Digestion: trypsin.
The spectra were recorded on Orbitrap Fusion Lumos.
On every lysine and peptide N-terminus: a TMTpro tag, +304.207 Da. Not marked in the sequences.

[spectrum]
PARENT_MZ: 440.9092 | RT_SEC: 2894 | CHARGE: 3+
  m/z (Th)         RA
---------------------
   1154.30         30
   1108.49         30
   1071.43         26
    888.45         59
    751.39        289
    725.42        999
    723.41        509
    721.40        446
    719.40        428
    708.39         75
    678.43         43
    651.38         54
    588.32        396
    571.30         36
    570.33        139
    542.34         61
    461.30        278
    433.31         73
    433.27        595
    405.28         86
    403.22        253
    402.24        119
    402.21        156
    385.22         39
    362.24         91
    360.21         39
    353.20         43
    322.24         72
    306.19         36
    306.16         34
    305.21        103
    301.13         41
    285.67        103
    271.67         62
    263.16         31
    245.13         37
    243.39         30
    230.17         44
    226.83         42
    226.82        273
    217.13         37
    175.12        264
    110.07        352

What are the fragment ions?
175.12 [y1+] | 402.24 [y3+] | 588.32 [y4+] | 751.39 [y5+] | 888.45 [y6+] | 433.27 [b1+] | 570.33 [b2+] | 285.67 [b2++] | 385.22 [y3-NH3+] | 571.30 [y4-NH3+] | 405.28 [a1+] | 542.34 [a2+] | 110.07 [H immonium] | 305.21 [intact tag]

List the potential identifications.
QHYWNLR (very high)

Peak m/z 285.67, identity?
Assignment for m/z 285.67: b2++, i.e. the first 2 residues (QH), charge 2+.

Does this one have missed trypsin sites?
No, none.

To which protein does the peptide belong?
Glutamate-ammonia-ligase adenylyltransferase (glnE, Q6MRB3), residues 266 to 272.